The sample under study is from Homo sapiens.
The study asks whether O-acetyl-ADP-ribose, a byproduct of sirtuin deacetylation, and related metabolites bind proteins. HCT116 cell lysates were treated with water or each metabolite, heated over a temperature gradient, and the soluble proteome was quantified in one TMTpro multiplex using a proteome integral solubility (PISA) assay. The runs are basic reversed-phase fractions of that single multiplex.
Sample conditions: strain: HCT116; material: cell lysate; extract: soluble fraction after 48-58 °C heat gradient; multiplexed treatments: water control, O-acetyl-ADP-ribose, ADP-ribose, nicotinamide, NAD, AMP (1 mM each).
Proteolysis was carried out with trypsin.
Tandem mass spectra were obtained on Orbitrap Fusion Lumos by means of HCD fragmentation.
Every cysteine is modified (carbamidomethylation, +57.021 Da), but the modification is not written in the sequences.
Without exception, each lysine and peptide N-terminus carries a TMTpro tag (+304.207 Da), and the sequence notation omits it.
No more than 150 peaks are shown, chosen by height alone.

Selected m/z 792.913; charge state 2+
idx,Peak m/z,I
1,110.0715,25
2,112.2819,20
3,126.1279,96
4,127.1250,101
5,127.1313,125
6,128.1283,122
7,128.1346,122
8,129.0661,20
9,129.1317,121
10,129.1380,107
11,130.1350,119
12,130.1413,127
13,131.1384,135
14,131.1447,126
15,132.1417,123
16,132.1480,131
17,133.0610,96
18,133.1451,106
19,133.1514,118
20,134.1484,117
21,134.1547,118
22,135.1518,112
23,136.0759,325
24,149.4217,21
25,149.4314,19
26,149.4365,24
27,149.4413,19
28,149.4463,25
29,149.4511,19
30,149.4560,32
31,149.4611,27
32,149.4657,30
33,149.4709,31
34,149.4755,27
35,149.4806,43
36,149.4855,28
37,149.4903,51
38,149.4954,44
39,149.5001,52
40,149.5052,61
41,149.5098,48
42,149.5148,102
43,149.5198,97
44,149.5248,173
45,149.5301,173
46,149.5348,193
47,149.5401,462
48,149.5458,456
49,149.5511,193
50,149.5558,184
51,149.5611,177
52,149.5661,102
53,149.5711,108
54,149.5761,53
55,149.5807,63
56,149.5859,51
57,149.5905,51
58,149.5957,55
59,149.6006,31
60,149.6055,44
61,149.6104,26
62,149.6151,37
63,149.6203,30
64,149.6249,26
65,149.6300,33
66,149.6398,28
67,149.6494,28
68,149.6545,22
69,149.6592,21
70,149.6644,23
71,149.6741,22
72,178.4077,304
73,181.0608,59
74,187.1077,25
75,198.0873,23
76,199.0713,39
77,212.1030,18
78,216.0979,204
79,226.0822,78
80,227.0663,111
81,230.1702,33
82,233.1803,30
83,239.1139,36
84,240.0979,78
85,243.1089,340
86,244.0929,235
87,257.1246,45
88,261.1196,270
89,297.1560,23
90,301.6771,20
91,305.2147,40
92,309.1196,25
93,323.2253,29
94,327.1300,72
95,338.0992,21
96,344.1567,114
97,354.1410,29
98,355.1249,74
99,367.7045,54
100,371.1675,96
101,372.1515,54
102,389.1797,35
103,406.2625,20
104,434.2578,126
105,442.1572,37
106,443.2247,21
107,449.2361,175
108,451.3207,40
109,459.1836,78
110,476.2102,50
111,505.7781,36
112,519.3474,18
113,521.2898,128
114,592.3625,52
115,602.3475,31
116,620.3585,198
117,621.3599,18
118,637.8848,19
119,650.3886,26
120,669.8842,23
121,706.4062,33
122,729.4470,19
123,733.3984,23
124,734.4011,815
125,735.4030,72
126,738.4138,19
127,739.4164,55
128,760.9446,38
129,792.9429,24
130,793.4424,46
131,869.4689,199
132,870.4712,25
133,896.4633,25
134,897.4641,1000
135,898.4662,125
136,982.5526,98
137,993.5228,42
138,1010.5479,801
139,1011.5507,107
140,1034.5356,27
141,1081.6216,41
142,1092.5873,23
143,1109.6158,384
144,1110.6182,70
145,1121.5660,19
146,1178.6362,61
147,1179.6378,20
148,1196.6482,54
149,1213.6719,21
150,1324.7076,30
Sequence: ESVNYLVSQQN - 0.99
Mods: only the fixed ones | Theoretical neutral mass: 1583.8116 Da | Bond coverage: 9 of 10 | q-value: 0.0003 | Observed mass: 1583.811 Da
Fragment annotation: 126.1279 (reporter) | 127.1250 (reporter) | 127.1313 (reporter) | 128.1283 (reporter) | 128.1346 (reporter) | 129.1317 (reporter) | 129.1380 (reporter) | 130.1350 (reporter) | 130.1413 (reporter) | 131.1384 (reporter) | 131.1447 (reporter) | 132.1417 (reporter) | 132.1480 (reporter) | 133.1451 (reporter) | 133.1514 (reporter) | 134.1484 (reporter) | 134.1547 (reporter) | 135.1518 (reporter) | 136.0759 (imm. Y) | 187.1077 (SV internal) | 198.0873 (SQ-H2O internal) | 216.0979 (SQ internal) | 243.1089 (y2-H2O) | 244.0929 (y2-NH3) | 257.1246 (QQ internal) | 261.1196 (y2) | 305.2147 (whole tag) | 344.1567 (SQQ internal) | 371.1675 (y3-H2O) | 372.1515 (y3-NH3) | 389.1797 (y3) | 406.2625 (a1) | 434.2578 (b1) | 443.2247 (VSQQ internal) | 459.1836 (y4-NH3) | 476.2102 (y4) | 521.2898 (b2) | 592.3625 (a3) | 602.3475 (b3-H2O) | 620.3585 (b3) | 621.3599 (b3 isotope) | 706.4062 (a4) | 734.4011 (b4) | 735.4030 (b4 isotope) | 869.4689 (a5) | 870.4712 (a5 isotope) | 897.4641 (b5) | 898.4662 (b5 isotope) | 982.5526 (a6) | 993.5228 (b6-NH3) | 1010.5479 (b6) | 1011.5507 (b6 isotope) | 1081.6216 (a7) | 1092.5873 (b7-NH3) | 1109.6158 (b7) | 1110.6182 (b7 isotope) | 1178.6362 (b8-H2O) | 1179.6378 (b8-H2O isotope) | 1196.6482 (b8) | 1324.7076 (b9)